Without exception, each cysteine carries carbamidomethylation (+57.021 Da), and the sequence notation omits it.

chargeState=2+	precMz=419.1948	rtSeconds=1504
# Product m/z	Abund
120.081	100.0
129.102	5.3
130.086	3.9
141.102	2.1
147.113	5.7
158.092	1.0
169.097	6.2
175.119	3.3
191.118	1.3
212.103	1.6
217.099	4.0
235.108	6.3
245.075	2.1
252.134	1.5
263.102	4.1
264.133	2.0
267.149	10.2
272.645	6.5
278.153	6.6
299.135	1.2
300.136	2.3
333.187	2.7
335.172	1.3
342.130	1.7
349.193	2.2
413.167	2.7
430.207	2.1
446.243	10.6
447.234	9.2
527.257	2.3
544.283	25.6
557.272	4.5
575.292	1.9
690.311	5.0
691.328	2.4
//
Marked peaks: y1 147.113; y2 278.153; y3 349.193; y4 446.243; y6 690.311; b2 263.102; y1-H2O 129.102; y1-NH3 130.086; y5-H2O 557.272; a2 235.108; internal-PA-CO 141.102; internal-PA 169.097; internal-DE 245.075; internal-PAM 300.136; internal-DEP 342.130; internal-DEPA 413.167; F immonium 120.081
Peptide: FDEPAMK
Certainty: 0.99
Monoisotopic mass: 836.3738 Da
Error: +1.4 ppm
Protein match: Aminopeptidase N (ANPEP, P15144)
Taxon: Homo sapiens

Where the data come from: Sample organism: Homo sapiens. Conditions of this sample: material: urine; method: Orbitrap Exploris 480, FAIMS 3 compensation voltages, 180 min gradient. Peptides were produced with trypsin as the protease. Spectra were acquired by HCD fragmentation.